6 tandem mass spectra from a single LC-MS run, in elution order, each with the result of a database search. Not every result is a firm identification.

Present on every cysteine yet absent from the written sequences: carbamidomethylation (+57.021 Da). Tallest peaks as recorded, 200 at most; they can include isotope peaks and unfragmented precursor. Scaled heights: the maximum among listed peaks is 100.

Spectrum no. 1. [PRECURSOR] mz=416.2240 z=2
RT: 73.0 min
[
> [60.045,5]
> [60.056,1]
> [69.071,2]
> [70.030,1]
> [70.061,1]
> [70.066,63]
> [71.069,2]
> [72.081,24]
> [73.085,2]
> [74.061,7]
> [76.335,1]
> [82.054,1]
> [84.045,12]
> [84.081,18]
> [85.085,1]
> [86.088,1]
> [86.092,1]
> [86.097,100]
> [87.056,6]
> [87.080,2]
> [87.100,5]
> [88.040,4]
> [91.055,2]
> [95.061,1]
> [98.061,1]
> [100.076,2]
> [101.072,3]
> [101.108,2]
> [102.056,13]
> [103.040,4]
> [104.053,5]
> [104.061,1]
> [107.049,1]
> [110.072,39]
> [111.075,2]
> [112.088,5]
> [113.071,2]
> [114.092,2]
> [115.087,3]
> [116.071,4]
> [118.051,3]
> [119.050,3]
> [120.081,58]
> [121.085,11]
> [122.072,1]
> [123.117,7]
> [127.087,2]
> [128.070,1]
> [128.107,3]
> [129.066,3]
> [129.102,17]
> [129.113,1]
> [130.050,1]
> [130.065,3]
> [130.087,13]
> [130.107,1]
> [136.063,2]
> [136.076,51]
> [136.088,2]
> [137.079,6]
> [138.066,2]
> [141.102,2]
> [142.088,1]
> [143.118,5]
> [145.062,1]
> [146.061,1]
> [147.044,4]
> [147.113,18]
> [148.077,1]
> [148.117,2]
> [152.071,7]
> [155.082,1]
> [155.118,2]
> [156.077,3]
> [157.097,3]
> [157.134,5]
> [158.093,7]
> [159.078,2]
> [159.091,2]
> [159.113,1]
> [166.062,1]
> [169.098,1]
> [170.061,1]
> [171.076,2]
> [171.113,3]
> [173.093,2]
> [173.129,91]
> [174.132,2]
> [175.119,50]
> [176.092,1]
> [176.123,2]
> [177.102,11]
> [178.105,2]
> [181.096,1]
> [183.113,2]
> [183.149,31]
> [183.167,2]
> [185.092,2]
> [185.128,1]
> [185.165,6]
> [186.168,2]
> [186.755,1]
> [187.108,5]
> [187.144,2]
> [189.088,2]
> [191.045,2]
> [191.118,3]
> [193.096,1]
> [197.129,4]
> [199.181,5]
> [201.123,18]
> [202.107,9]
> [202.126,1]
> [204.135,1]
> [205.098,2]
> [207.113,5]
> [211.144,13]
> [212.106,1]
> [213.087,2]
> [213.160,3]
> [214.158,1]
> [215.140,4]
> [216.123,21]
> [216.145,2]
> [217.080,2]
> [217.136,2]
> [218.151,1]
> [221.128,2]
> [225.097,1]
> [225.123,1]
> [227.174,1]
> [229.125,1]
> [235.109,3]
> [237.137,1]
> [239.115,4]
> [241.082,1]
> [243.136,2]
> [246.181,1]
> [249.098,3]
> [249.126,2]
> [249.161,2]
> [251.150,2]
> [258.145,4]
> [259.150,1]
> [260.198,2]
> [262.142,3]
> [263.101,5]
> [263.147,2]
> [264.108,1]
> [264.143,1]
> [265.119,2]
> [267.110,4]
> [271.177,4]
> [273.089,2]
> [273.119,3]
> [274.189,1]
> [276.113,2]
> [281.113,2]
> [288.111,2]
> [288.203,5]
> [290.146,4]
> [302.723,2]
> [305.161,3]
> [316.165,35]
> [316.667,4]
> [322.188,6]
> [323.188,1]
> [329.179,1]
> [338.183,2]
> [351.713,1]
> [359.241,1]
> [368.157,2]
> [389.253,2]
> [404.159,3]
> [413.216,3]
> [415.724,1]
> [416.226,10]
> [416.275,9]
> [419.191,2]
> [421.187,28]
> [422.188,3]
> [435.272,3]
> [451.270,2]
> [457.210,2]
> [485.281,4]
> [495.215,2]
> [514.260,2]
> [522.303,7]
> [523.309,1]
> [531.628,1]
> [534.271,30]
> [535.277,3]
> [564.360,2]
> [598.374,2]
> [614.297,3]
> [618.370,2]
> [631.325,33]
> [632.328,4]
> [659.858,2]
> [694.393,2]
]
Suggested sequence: SLPLMDR - 85%
Mods: none | Intensity explained: 46% | Bond coverage: 5 of 6 | Protein: Protein lgg-2 (lgg-2, Q23536) | Organism: Caenorhabditis elegans
Labelled peaks: 175.119 -> y1; 290.146 -> y2; 421.187 -> y3; 534.271 -> y4; 631.325 -> y5; 316.165 -> y5++; 201.123 -> b2; 158.093 -> y1-NH3; 273.119 -> y2-NH3; 404.159 -> y3-NH3; 614.297 -> y5-NH3; 183.113 -> b2-H2O; 60.045 -> a1; 173.129 -> a2; 416.226 -> parent++; 183.149 -> internal LP-CO; 211.144 -> internal LP; 457.210 -> internal PLMD; 70.066 -> P immonium; 86.097 -> L/I immonium; 88.040 -> D immonium; 104.053 -> M immonium; 112.088 -> R-NH3 immonium; 129.113 -> R immonium; 71.069 -> P immonium isotope; 87.100 -> L/I immonium isotope; 174.132 -> a2 isotope; 176.123 -> y1 isotope; 202.126 -> b2 isotope; 316.667 -> y5++ isotope; 422.188 -> y3 isotope; 535.277 -> y4 isotope; 632.328 -> y5 isotope

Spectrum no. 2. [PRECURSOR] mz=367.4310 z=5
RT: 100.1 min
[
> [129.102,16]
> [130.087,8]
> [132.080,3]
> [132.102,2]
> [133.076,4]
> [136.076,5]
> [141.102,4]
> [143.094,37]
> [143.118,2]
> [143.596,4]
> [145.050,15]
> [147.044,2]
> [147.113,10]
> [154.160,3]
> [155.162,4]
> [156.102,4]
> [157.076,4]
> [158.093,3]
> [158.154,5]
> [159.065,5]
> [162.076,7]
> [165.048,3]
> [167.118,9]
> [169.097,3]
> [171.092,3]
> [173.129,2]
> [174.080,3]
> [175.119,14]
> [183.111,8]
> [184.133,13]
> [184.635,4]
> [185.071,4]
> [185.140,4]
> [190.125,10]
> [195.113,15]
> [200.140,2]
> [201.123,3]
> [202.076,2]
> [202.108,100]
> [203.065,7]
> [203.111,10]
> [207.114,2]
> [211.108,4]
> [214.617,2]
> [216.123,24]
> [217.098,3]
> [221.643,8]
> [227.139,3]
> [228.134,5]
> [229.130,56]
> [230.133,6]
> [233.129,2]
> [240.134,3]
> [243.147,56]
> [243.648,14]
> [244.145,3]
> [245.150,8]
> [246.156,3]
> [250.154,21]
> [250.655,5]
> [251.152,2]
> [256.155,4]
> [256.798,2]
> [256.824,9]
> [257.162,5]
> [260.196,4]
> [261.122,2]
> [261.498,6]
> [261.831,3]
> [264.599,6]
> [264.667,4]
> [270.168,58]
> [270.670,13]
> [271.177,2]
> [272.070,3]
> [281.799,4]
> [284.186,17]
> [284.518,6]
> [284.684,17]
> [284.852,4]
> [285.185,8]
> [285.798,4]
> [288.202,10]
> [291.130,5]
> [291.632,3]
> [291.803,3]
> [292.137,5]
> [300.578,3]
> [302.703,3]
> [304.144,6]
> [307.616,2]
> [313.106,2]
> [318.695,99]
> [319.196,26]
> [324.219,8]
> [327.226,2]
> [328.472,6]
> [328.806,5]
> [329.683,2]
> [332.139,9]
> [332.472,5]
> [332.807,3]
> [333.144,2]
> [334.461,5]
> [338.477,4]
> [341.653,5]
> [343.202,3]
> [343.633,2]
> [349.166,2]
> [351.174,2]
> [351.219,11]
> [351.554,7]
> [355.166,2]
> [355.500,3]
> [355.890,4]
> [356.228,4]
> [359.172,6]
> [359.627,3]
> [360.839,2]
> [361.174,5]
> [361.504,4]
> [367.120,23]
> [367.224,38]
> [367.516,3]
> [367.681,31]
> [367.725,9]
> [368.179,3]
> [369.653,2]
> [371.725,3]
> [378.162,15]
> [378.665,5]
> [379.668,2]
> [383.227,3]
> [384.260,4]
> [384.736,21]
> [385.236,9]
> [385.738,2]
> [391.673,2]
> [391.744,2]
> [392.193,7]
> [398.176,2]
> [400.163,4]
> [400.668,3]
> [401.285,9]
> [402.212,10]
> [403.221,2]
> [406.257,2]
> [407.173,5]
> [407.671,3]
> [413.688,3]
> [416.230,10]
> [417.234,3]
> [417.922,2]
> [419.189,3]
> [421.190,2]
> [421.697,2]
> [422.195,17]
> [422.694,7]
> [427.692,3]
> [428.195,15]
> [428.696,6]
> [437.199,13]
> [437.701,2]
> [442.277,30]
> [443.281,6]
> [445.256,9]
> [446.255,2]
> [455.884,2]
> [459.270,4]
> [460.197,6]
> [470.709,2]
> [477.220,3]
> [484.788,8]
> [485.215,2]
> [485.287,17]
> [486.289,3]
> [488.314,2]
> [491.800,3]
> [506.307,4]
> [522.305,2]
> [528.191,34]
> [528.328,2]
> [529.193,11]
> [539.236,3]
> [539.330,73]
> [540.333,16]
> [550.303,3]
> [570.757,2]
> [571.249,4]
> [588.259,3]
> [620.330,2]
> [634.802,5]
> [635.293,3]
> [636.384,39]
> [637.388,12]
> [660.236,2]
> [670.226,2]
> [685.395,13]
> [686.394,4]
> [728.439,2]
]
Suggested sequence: no reliable match

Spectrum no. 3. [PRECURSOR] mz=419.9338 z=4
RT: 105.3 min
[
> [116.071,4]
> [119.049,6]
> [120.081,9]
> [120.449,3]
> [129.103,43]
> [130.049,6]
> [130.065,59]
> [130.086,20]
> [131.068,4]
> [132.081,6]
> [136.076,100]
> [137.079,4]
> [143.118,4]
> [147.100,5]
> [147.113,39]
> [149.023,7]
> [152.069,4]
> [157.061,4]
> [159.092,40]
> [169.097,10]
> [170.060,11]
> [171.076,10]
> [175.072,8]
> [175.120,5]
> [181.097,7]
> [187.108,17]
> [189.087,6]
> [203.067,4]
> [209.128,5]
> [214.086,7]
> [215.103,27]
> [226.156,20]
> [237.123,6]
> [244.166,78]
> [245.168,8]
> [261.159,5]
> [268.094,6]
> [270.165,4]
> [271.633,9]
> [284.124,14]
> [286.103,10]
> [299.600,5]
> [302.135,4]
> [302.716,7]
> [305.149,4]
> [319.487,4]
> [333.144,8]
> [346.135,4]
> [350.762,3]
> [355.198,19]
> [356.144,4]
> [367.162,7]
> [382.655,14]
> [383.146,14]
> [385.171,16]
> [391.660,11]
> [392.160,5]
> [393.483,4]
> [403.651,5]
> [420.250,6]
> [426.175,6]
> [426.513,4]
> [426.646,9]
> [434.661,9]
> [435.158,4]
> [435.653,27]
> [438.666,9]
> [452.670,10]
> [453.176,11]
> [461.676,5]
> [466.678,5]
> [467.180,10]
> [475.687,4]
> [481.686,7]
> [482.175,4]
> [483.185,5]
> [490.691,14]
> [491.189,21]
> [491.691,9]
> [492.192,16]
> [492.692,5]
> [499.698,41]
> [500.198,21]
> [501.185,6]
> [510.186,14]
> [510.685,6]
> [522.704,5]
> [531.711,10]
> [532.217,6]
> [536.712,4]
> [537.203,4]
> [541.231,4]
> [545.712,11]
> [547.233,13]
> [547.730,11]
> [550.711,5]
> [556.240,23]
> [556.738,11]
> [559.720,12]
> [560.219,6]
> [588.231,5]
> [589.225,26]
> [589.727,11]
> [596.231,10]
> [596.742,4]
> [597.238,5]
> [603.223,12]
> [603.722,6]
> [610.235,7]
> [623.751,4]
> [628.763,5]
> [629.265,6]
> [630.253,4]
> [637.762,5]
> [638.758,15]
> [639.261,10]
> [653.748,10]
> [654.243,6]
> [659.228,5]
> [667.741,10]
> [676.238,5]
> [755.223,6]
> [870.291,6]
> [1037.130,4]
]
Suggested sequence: unassigned

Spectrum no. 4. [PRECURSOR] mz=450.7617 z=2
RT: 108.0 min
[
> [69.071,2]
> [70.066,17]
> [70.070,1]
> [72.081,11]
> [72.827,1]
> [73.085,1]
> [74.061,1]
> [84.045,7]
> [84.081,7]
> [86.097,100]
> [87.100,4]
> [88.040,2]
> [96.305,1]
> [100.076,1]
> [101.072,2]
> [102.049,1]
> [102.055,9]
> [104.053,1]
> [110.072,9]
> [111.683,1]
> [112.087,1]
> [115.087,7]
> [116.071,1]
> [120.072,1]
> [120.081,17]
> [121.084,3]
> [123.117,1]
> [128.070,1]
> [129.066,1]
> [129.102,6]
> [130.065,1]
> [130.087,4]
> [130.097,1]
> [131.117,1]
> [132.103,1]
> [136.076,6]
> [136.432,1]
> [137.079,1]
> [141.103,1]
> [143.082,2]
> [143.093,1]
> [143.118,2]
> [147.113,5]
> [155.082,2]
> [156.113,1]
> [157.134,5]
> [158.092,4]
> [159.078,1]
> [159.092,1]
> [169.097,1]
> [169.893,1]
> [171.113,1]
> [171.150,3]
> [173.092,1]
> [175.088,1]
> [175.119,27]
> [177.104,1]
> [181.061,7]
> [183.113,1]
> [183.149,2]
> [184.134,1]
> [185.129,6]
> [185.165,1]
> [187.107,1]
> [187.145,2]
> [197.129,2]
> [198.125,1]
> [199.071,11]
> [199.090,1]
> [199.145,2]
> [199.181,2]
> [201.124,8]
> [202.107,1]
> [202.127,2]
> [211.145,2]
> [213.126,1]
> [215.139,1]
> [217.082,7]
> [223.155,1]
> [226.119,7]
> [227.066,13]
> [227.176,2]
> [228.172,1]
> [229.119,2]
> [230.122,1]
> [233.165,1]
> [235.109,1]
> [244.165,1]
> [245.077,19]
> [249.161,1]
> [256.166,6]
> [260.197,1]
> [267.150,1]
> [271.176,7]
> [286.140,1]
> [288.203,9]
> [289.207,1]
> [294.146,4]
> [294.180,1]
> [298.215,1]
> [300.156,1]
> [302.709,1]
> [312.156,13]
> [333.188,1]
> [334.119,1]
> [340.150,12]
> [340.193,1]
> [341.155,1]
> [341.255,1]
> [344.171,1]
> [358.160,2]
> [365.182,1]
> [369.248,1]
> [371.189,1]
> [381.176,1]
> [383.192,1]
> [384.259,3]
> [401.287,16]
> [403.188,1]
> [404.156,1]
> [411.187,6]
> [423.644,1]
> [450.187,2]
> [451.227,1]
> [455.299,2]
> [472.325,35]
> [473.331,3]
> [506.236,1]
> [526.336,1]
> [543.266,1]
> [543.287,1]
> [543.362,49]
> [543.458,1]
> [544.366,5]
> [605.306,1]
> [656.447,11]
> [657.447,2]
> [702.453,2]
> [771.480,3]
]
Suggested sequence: EDIAALLR - 99%
Mods: none | Intensity explained: 66% | Bond coverage: 7 of 7
Labelled peaks: 175.119 -> y1; 288.203 -> y2; 401.287 -> y3; 472.325 -> y4; 543.362 -> y5; 656.447 -> y6; 771.480 -> y7; 245.077 -> b2; 358.160 -> b3; 158.092 -> y1-NH3; 271.176 -> y2-NH3; 384.259 -> y3-NH3; 455.299 -> y4-NH3; 526.336 -> y5-NH3; 227.066 -> b2-H2O; 340.150 -> b3-H2O; 411.187 -> b4-H2O; 102.055 -> a1; 217.082 -> a2; 115.087 -> internal AA-CO; 143.082 -> internal AA; 157.134 -> internal IA-CO; 185.129 -> internal IA; 199.181 -> internal LL-CO; 201.124 -> internal DI-CO; 227.176 -> internal LL; 229.119 -> internal DI; 256.166 -> internal IAA; 298.215 -> internal ALL; 300.156 -> internal DIA; 369.248 -> internal IAAL; 84.045 -> E-H2O immonium; 86.097 -> L/I immonium; 88.040 -> D immonium; 112.087 -> R-NH3 immonium; 87.100 -> L/I immonium isotope; 202.127 -> internal DI-CO isotope; 289.207 -> y2 isotope; 341.155 -> b3-H2O isotope; 473.331 -> y4 isotope; 544.366 -> y5 isotope; 657.447 -> y6 isotope

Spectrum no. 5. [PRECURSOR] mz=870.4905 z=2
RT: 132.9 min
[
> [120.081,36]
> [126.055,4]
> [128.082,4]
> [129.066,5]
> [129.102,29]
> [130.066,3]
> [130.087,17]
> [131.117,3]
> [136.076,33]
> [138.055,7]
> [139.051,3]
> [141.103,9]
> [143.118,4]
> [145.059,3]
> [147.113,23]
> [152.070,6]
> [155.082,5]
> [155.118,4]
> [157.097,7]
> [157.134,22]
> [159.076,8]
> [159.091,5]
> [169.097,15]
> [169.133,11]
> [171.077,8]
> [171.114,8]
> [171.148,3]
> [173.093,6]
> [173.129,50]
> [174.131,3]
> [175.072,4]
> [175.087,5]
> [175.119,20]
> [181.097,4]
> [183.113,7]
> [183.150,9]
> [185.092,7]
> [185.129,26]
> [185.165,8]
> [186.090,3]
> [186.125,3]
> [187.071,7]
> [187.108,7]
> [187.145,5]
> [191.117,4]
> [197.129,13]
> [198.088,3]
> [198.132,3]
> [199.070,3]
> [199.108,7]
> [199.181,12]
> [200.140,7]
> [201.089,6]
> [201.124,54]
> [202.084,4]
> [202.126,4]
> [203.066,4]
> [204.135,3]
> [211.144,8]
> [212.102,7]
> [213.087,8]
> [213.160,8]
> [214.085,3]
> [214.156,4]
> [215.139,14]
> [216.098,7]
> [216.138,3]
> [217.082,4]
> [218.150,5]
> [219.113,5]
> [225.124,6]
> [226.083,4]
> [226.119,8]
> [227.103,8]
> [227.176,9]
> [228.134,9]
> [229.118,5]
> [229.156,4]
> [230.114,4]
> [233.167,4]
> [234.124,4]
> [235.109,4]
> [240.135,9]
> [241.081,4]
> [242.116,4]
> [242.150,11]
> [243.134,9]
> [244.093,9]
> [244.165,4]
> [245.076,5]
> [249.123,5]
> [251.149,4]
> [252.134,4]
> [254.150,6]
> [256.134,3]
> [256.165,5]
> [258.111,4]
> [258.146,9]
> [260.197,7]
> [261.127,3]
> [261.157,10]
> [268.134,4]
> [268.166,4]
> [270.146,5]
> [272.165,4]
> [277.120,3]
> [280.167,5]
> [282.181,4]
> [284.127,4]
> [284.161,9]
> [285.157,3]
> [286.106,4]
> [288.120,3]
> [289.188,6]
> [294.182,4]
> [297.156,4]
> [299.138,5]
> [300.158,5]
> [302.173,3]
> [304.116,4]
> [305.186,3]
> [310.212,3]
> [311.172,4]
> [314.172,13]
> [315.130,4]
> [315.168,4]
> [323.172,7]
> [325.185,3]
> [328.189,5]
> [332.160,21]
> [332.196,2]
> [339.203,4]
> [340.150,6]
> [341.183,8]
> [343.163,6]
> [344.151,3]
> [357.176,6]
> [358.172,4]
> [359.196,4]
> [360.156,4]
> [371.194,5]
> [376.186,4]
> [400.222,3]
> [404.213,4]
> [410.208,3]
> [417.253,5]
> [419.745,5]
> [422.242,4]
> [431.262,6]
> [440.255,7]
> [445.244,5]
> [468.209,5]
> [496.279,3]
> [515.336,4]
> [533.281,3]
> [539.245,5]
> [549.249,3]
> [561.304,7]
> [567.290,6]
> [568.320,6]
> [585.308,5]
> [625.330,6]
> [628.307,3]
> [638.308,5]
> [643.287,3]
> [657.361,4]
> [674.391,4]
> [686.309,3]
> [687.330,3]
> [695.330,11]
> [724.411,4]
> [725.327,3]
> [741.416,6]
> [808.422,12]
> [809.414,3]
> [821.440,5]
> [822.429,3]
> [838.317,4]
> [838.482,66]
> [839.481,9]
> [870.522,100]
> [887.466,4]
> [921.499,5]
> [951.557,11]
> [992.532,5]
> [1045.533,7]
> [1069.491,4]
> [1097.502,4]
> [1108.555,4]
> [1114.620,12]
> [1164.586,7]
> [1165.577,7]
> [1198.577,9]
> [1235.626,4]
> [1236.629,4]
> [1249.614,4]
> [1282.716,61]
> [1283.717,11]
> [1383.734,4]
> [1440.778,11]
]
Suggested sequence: TVVGTPAYLPPEVLQR - 98%
Mods: none | Intensity explained: 28% | Bond coverage: 10 of 15 | Protein: Serine/threonine-protein kinase dkf-1 (dkf-1, Q9XUJ7) | Organism: Caenorhabditis elegans
Labelled peaks: 175.119 -> y1; 515.336 -> y4; 741.416 -> y6; 838.482 -> y7; 951.557 -> y8; 1114.620 -> y9; 1282.716 -> y11; 1383.734 -> y12; 1440.778 -> y13; 201.124 -> b2; 724.411 -> y6-NH3; 821.440 -> y7-NH3; 183.113 -> b2-H2O; 282.181 -> b3-H2O; 339.203 -> b4-H2O; 440.255 -> b5-H2O; 173.129 -> a2; 240.135 -> internal VGT-H2O; 252.134 -> internal TPA-H2O; 256.165 -> internal VVG; 258.146 -> internal VGT; 270.146 -> internal TPA; 332.160 -> internal PAY; 445.244 -> internal PAYL; 136.076 -> Y immonium; 174.131 -> a2 isotope; 202.126 -> b2 isotope; 839.481 -> y7 isotope; 1283.717 -> y11 isotope
Looks chimeric with: SLTSDAGDAILGAYDAAK, 2+, precursor 869.93. Ions: 147.113 -> y1; 218.150 -> y2; 289.188 -> y3; 302.173 -> b3; 404.213 -> y4; 638.308 -> y6; 695.330 -> y7; 808.422 -> y8; 921.499 -> y9; 1164.586 -> y12; 1235.626 -> y13

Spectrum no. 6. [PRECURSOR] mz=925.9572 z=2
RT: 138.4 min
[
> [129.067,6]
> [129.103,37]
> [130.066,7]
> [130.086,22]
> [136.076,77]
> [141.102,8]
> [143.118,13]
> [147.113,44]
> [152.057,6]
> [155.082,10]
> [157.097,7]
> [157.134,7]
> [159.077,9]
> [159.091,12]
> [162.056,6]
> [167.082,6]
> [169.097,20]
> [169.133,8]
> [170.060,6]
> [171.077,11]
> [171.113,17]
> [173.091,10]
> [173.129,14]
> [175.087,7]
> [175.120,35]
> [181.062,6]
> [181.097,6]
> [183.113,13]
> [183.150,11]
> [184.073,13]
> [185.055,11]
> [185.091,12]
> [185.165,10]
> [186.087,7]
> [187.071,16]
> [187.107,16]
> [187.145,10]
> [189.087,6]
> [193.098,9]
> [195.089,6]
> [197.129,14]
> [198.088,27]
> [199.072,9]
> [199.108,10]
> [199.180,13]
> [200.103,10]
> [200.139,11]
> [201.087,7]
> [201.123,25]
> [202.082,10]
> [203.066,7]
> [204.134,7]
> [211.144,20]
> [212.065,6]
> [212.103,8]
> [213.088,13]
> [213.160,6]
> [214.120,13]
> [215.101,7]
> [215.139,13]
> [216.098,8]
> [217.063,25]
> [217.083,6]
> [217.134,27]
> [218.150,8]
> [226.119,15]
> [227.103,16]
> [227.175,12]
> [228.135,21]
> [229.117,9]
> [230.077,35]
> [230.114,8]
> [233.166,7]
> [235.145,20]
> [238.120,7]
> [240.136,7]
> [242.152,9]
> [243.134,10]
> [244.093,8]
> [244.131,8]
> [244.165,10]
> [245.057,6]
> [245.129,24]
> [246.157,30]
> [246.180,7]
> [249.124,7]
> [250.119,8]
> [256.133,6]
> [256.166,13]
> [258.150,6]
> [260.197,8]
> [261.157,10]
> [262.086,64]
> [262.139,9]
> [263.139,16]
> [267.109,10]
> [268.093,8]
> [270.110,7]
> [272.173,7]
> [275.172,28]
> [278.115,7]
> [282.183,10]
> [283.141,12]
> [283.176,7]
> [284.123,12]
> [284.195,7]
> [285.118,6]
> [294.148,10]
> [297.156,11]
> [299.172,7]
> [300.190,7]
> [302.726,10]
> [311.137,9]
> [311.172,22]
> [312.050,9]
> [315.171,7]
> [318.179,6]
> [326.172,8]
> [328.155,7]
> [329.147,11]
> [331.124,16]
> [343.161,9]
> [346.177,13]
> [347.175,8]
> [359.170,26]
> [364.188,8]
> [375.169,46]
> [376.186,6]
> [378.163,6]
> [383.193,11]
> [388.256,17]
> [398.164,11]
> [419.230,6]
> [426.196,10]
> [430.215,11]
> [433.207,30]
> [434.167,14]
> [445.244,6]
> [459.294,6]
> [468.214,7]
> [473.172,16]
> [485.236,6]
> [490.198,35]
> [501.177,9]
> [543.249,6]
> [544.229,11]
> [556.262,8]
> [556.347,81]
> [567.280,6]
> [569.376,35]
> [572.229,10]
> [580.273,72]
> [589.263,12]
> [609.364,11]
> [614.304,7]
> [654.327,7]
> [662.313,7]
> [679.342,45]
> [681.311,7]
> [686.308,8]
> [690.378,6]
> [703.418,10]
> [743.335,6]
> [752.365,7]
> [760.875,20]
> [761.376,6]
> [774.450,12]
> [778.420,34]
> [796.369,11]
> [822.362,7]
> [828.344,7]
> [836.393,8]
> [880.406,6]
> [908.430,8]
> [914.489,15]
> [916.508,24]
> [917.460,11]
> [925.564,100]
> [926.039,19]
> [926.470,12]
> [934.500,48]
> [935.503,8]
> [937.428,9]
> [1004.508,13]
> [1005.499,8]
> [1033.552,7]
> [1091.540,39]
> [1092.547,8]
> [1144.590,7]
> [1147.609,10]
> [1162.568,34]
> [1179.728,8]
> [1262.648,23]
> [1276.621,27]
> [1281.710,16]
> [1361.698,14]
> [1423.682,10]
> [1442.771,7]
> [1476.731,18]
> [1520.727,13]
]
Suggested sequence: no peptide assigned

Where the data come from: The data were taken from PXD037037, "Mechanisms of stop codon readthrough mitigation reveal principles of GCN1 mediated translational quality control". Species listed for the study: Caenorhabditis elegans and Homo sapiens. Enzyme used for proteolysis: trypsin. Tandem mass spectra were obtained on Q Exactive HF by means of HCD fragmentation.